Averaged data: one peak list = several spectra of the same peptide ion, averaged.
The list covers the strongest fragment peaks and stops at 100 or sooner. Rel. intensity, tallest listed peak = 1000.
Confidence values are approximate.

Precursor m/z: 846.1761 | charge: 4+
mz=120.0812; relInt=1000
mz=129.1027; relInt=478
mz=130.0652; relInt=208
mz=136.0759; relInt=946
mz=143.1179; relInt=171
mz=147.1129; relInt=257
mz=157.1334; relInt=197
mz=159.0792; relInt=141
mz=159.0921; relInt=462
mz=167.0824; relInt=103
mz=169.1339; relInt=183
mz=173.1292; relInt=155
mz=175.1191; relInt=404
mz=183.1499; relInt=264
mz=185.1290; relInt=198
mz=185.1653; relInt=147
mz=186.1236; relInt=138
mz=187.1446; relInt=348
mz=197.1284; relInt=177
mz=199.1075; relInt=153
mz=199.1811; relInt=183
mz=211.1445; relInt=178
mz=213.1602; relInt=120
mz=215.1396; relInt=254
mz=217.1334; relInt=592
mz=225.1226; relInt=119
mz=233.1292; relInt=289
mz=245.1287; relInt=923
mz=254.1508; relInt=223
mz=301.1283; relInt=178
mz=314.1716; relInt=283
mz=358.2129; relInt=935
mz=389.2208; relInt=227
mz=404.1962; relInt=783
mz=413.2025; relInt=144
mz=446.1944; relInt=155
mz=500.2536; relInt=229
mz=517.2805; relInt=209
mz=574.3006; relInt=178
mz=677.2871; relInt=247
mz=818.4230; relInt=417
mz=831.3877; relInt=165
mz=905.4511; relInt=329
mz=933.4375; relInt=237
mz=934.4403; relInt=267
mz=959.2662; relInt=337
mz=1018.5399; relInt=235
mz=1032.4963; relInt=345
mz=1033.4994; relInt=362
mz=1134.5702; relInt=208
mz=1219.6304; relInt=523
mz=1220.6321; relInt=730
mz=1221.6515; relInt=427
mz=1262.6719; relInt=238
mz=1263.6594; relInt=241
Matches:
1. GTGTESGIQPQYGVPYGVTLNPFLSPFGLPC(cam)K (fairly confident, 90%)
Modifications: carbamidomethylation on C31; Share of listed intensity explained: 41%; Bond coverage: 11 of 31; From protein: Quinoprotein glucose dehydrogenase (gcd, P15877); Taxon: Escherichia coli
Fragment matches:
F immonium	120.0812
Y immonium	136.0759
internal PFL	358.2129
y3	404.1962
y1-18	129.1027
y7	818.4230
y8	905.4511
y1	147.1129
y11 13C	1263.6594
y11	1262.6719
y9	1018.5399
y4-17	500.2536
internal GVP	254.1508
y4	517.2805
y5	574.3006
b9	831.3877
b5	446.1944
b2	159.0792

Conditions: Material from Escherichia coli was analysed. The peptide ions were fragmented by HCD.